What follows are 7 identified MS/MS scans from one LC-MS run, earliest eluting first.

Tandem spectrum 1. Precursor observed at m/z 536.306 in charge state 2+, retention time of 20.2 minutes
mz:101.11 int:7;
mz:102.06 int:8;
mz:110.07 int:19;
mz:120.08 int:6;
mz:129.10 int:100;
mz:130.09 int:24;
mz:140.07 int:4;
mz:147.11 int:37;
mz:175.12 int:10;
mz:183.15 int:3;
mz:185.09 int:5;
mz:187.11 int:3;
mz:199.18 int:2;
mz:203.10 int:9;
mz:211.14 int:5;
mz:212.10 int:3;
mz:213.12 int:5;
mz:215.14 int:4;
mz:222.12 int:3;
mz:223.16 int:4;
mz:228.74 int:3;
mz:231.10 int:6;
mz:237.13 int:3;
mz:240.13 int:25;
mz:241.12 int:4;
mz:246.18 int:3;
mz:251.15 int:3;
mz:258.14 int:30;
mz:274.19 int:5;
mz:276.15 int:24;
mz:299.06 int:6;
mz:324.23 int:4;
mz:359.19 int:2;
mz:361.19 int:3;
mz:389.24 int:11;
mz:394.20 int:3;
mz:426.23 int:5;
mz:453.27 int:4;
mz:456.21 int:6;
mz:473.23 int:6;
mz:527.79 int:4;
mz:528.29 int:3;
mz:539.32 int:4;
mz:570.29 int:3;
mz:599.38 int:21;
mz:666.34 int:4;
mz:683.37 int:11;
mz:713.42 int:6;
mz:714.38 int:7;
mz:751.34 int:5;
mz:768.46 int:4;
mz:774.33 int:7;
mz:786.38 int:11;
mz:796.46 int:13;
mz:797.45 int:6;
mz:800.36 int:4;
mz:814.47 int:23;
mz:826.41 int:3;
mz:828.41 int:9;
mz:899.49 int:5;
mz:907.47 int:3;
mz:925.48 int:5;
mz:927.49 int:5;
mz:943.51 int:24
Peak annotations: 101.11 = a_1, 102.06 = E immonium, 129.10 = y_1-H2O, 130.09 = y_1-NH3, 147.11 = y_1, 183.15 = PL-CO internal, 203.10 = ET-CO internal, 211.14 = PL internal, 212.10 = NP internal, 231.10 = ET internal, 240.13 = b_2-H2O, 241.12 = b_2-NH3, 258.14 = b_2, 276.15 = y_2, 324.23 = PLI internal, 359.19 = b_3, 389.24 = y_3, 426.23 = TNPL internal, 453.27 = PLIE internal, 456.21 = b_4-NH3, 473.23 = b_4, 527.79 = p-NH3^2, 570.29 = b_5, 599.38 = y_5, 666.34 = b_6-NH3, 683.37 = b_6, 713.42 = y_6, 768.46 = a_7, 796.46 = b_7, 814.47 = y_7, 943.51 = y_8
Proposed sequence: KETNPLIEK
Est. probability: 0.99
Modifications: none
Theoretical neutral mass: 1070.5972 Da
Share of listed intensity explained: 72%
Bonds covered: 8 of 8

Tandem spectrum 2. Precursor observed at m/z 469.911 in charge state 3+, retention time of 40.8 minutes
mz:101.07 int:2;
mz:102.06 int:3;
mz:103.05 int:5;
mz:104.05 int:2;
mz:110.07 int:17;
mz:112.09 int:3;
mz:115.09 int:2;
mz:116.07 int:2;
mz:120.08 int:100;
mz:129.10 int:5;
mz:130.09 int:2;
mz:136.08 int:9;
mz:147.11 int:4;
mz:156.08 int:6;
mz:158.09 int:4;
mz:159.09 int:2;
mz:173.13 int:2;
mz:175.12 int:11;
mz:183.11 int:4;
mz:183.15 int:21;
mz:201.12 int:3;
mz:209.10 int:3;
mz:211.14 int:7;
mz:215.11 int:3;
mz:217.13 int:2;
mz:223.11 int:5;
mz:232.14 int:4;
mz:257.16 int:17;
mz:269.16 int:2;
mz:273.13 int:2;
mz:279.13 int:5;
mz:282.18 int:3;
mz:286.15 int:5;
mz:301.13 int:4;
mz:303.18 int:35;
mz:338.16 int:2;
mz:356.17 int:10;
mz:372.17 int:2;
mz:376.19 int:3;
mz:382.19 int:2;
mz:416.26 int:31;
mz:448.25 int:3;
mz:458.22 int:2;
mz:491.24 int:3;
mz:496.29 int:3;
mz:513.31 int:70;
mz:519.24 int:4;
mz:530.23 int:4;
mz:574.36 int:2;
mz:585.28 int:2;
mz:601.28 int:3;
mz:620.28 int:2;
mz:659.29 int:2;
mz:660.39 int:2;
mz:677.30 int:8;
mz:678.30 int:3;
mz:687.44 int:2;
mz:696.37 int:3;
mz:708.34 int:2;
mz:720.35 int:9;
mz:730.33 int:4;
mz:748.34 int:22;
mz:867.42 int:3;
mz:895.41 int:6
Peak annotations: 110.07 = H immonium, 112.09 = R-NH3 immonium, 120.08 = F immonium, 136.08 = Y immonium, 158.09 = y_1-NH3, 175.12 = y_1, 183.15 = PI-CO internal, 209.10 = AH internal, 211.14 = PI internal, 215.11 = y_2-NH3, 232.14 = y_2, 257.16 = y_5^2, 273.13 = HY-CO internal, 282.18 = PIA internal, 286.15 = y_3-NH3, 301.13 = HY internal, 303.18 = y_3, 338.16 = b_3-H2O, 356.17 = b_3, 372.17 = AHY internal, 416.26 = y_4, 491.24 = a_4, 496.29 = y_5-NH3, 513.31 = y_5, 519.24 = b_4, 620.28 = b_5, 659.29 = b_6-H2O, 660.39 = y_6, 677.30 = b_6, 720.35 = a_7, 730.33 = b_7-H2O, 748.34 = b_7, 867.42 = a_8, 895.41 = b_8
Proposed sequence: FAHYTGAFPIAGR
Est. probability: 0.99
Modifications: none
Theoretical neutral mass: 1406.7095 Da
Share of listed intensity explained: 83%
Bonds covered: 10 of 12

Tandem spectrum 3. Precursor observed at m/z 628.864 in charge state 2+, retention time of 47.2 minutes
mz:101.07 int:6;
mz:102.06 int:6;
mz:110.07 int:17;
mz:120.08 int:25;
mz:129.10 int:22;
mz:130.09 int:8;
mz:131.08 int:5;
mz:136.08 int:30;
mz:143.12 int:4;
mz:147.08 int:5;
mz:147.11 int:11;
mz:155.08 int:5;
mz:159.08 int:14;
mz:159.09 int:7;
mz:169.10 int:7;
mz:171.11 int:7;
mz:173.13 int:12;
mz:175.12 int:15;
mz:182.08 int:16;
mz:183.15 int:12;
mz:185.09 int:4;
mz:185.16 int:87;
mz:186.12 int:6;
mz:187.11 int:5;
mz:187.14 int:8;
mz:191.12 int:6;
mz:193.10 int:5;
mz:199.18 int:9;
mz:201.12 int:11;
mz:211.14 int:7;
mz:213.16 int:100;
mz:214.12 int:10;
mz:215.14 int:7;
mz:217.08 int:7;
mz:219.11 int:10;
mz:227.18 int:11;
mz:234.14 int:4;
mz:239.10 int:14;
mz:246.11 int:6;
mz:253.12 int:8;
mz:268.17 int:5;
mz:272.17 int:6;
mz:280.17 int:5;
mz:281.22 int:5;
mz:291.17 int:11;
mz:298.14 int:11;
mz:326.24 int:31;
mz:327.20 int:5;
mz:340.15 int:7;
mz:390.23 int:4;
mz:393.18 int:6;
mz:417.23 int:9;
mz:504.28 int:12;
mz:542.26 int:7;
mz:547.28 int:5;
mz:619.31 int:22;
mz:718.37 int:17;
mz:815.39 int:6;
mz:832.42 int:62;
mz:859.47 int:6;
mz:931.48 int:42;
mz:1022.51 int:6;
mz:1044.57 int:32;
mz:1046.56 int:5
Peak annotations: 129.10 = y_1-H2O, 130.09 = y_1-NH3, 147.11 = y_1, 185.16 = a_2, 186.12 = VN-CO internal, 199.18 = LL-CO internal, 213.16 = b_2, 214.12 = VN internal, 227.18 = LL internal, 234.14 = y_2, 291.17 = y_3, 326.24 = b_3, 327.20 = LVN internal, 390.23 = y_4, 504.28 = y_5, 619.31 = y_6, 718.37 = y_7, 815.39 = y_8-NH3, 832.42 = y_8, 931.48 = y_9, 1044.57 = y_10
Proposed sequence: VLLVNVDNVGSK
Est. probability: 0.99
Modifications: none
Theoretical neutral mass: 1255.7136 Da
Share of listed intensity explained: 58%
Bonds covered: 10 of 11

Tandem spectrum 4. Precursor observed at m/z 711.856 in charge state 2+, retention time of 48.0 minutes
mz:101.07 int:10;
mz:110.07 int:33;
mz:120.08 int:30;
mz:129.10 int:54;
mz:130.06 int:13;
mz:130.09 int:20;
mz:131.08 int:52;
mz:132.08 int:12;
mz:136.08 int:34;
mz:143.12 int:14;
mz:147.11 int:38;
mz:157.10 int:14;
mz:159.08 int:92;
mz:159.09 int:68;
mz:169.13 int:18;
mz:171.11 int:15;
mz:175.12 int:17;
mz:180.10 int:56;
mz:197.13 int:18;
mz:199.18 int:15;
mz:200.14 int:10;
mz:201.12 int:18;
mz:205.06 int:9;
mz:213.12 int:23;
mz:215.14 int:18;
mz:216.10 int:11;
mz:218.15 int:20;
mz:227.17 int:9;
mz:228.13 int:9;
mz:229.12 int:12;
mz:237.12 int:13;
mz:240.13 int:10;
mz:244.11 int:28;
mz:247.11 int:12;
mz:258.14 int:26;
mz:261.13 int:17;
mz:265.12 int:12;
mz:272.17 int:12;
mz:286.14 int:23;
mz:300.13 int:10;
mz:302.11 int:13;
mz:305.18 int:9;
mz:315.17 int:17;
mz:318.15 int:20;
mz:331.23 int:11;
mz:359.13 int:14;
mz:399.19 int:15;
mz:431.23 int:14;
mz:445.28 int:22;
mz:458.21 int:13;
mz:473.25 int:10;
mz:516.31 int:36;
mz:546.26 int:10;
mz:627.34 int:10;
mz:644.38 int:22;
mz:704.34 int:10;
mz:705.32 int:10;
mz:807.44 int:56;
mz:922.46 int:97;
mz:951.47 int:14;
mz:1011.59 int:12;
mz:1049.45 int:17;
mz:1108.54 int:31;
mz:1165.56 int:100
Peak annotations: 101.07 = Q immonium, 129.10 = y_1-H2O, 130.09 = y_1-NH3, 131.08 = a_2, 136.08 = Y immonium, 143.12 = AV-CO internal, 147.11 = y_1, 157.10 = VG internal, 159.08 = b_2, 159.09 = W immonium, 171.11 = AV internal, 200.14 = y_2-H2O, 201.12 = y_2-NH3, 218.15 = y_2, 228.13 = NL internal, 240.13 = b_3-H2O, 244.11 = GW internal, 258.14 = b_3, 302.11 = WD internal, 315.17 = b_4, 331.23 = y_3, 445.28 = y_4, 458.21 = VGWD internal, 516.31 = y_5, 546.26 = y_9-NH3^2, 627.34 = y_6-NH3, 644.38 = y_6, 807.44 = y_7, 922.46 = y_8, 1108.54 = y_9, 1165.56 = y_10
Proposed sequence: SAVGWDYQANLAK
Est. probability: 0.99
Modifications: none
Theoretical neutral mass: 1421.6939 Da
Share of listed intensity explained: 64%
Bonds covered: 11 of 12

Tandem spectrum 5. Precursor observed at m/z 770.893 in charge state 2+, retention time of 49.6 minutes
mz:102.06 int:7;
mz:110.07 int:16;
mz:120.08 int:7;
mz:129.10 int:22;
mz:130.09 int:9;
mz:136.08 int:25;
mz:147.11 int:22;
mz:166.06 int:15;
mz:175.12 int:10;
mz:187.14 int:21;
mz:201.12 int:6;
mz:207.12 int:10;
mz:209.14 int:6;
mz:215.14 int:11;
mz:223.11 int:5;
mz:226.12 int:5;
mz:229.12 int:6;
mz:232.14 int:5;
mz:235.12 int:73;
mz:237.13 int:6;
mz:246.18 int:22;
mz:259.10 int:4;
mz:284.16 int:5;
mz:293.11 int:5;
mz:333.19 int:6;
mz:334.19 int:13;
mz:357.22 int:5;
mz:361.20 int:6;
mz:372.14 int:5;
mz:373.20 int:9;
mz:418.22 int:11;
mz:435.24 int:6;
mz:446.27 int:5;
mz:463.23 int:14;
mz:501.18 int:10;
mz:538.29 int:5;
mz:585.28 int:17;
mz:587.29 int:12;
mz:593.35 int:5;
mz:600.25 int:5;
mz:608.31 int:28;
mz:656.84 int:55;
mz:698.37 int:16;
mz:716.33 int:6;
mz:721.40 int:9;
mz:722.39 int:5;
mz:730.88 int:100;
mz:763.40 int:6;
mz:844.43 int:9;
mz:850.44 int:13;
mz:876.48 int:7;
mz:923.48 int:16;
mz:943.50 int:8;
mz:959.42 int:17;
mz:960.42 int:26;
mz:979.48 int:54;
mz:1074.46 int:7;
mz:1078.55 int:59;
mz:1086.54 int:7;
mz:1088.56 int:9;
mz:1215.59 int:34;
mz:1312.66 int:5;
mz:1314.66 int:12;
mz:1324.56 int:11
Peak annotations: 102.06 = E immonium, 110.07 = H immonium, 120.08 = F immonium, 175.12 = y_1, 201.12 = a_2, 229.12 = b_2, 232.14 = y_2, 333.19 = y_3, 334.19 = PHV internal, 361.20 = y_6^2, 435.24 = a_4, 446.27 = y_4, 463.23 = b_4, 593.35 = y_5, 608.31 = y_10^2, 656.84 = y_11^2, 721.40 = y_6, 850.44 = y_7, 979.48 = y_8, 1078.55 = y_9, 1312.66 = y_11
Proposed sequence: IDPHVEEQFLTGR
Est. probability: 0.99
Modifications: none
Theoretical neutral mass: 1539.7682 Da
Share of listed intensity explained: 34%
Bonds covered: 11 of 12

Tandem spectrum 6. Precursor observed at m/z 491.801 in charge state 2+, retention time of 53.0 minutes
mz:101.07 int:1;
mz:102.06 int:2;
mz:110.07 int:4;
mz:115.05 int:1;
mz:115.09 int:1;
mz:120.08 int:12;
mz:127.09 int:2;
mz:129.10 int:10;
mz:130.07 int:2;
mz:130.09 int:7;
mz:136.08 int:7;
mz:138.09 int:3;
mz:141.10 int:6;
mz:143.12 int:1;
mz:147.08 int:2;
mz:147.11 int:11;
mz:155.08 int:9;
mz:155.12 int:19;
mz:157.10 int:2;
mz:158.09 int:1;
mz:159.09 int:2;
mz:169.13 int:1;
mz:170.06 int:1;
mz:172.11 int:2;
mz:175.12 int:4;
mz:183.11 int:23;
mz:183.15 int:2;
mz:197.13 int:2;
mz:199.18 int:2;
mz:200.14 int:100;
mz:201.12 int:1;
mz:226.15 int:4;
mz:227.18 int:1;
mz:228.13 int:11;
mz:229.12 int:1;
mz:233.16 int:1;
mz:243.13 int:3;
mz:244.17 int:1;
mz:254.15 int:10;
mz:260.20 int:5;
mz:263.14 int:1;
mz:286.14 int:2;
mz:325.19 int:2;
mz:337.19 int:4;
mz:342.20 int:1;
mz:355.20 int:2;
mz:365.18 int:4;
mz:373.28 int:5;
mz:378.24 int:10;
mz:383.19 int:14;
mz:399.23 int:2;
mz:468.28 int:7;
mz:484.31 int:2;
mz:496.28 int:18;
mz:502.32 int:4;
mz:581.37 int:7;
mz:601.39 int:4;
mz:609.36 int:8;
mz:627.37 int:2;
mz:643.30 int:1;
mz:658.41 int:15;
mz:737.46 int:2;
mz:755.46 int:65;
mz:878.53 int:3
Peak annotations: 102.06 = E immonium, 127.09 = PG-CO internal, 129.10 = y_1-H2O, 130.09 = y_1-NH3, 147.11 = y_1, 155.08 = PG internal, 157.10 = GV internal, 199.18 = LL-CO internal, 200.14 = a_2, 201.12 = VE-CO internal, 227.18 = LL internal, 228.13 = b_2, 229.12 = VE internal, 243.13 = EL internal, 254.15 = PGV internal, 260.20 = y_2, 286.14 = GVE internal, 325.19 = b_3, 342.20 = VEL internal, 365.18 = b_4-NH3, 373.28 = y_3, 378.24 = y_7^2, 383.19 = PGVE internal, 399.23 = GVEL internal, 484.31 = y_4-H2O, 496.28 = PGVEL internal, 502.32 = y_4, 601.39 = y_5, 609.36 = PGVELL internal, 658.41 = y_6, 737.46 = y_7-H2O, 755.46 = y_7
Proposed sequence: NLPGVELLK
Est. probability: 0.99
Modifications: none
Theoretical neutral mass: 981.5859 Da
Share of listed intensity explained: 71%
Bonds covered: 7 of 8

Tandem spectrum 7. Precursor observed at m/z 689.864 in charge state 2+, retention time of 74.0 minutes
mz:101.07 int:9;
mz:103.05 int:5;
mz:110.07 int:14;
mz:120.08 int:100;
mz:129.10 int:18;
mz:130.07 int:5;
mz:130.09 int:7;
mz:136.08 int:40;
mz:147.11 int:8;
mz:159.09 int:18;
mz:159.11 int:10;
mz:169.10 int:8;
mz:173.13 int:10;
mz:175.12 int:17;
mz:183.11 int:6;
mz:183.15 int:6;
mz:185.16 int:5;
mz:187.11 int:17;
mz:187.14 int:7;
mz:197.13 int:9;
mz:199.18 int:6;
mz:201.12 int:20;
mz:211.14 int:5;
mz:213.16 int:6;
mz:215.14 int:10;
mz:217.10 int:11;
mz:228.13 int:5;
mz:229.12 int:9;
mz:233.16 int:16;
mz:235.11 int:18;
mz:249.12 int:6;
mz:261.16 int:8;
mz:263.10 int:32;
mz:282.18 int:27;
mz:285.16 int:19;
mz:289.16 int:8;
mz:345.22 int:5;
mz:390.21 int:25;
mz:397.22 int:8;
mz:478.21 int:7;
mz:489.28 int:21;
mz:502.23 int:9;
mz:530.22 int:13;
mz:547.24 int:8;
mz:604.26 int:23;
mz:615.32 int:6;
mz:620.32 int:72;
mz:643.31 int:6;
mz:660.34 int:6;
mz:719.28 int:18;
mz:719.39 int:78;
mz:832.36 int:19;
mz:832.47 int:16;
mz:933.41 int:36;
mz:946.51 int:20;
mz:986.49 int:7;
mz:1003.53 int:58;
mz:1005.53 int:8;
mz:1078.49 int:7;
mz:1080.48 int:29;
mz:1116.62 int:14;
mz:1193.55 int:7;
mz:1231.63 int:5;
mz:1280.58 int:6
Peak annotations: 120.08 = F immonium, 173.13 = VT-CO internal, 175.12 = y_1, 183.11 = VT-H2O internal, 185.16 = LV-CO internal, 201.12 = VT internal, 213.16 = LV internal, 228.13 = NL internal, 229.12 = DI internal, 235.11 = a_2, 263.10 = b_2, 285.16 = IGN internal, 289.16 = y_3, 390.21 = y_4, 489.28 = y_5, 530.22 = b_5-NH3, 547.24 = b_5, 620.32 = y_6, 643.31 = b_6-NH3, 719.39 = y_7, 832.47 = y_8, 946.51 = y_9, 1003.53 = y_10, 1116.62 = y_11, 1231.63 = y_12
Proposed sequence: FDIGNLVMVTGGR
Est. probability: 0.99
Modifications: none
Theoretical neutral mass: 1377.7075 Da
Share of listed intensity explained: 56%
Bonds covered: 11 of 12

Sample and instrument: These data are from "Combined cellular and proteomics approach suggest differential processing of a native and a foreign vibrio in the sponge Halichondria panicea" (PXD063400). Sponge cells dissociated in Ca/Mg-free seawater with EDTA, lysed in urea/Triton buffer, SP3 clean-up, reduction/alkylation, trypsin/Lys-C digestion, C18 tip desalting; label-free LC-MS/MS on Q Exactive Plus, data-dependent acquisition. Sample conditions: organism: Halichondria panicea; material: dissociated sponge cells. Digestion protease: trypsin. Spectra were acquired by HCD fragmentation; the instrument was Q Exactive Plus.